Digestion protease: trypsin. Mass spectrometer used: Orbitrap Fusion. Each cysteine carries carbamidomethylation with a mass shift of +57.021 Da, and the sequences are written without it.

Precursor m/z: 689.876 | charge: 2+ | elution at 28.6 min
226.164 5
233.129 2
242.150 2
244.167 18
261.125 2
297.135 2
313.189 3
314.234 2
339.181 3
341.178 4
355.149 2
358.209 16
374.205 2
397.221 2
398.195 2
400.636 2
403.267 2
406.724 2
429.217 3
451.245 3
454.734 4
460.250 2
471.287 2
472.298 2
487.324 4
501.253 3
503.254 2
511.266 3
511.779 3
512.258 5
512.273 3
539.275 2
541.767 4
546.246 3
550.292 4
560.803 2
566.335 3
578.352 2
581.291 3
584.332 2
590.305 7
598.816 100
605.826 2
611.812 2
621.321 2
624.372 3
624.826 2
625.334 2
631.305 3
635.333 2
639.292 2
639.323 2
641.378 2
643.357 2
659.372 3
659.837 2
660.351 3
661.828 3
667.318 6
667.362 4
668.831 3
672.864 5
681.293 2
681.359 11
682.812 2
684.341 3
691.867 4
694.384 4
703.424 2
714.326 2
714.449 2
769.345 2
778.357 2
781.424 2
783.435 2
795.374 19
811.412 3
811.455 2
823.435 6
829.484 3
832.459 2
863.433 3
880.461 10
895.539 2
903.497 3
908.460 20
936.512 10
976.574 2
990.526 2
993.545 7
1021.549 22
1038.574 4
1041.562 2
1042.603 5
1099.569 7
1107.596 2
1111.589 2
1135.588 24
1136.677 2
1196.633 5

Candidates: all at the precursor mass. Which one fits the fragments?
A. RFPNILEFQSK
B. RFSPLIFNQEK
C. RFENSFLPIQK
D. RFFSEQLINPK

The answer is D. Count of matched b and y ions: 0 for A, 0 for B, 0 for C and 11 for D.

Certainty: almost certain, 99%
Matched peaks: 244.17: y(2); 358.21: y(3); 471.29: y(4); 451.25: b(3); 667.32: b(5); 795.37: b(6); 398.20: b(6)^2; 908.46: b(7); 454.73: b(7)^2; 1021.55: b(8); 1135.59: b(9); 341.18: y(3)-NH3; 778.36: b(6)-NH3; 639.32: a(5); 880.46: a(7); 993.55: a(8); 1107.60: a(9); 681.36: precursor-NH3^2